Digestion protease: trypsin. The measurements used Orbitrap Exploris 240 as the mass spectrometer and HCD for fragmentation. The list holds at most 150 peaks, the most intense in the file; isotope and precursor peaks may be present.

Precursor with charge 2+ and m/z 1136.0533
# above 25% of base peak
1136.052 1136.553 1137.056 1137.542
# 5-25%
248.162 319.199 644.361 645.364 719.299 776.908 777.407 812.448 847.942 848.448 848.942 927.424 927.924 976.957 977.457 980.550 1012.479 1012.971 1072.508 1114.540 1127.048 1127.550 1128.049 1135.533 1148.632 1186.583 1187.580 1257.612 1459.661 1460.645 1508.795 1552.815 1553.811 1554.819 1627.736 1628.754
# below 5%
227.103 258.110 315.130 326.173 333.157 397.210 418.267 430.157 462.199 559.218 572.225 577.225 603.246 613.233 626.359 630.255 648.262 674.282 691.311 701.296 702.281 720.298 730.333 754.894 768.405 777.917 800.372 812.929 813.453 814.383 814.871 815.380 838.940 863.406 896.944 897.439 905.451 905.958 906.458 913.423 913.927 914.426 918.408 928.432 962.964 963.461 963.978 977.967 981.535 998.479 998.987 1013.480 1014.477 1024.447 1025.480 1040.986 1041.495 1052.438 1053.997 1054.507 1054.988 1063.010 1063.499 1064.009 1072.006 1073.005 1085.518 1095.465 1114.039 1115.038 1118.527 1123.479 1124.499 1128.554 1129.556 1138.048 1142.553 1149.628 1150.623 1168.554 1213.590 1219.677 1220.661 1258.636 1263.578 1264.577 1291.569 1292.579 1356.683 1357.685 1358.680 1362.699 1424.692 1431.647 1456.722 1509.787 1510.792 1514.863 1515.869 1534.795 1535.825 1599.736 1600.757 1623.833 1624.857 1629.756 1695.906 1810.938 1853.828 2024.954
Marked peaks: no ion series assigned
Candidate sequences: unidentified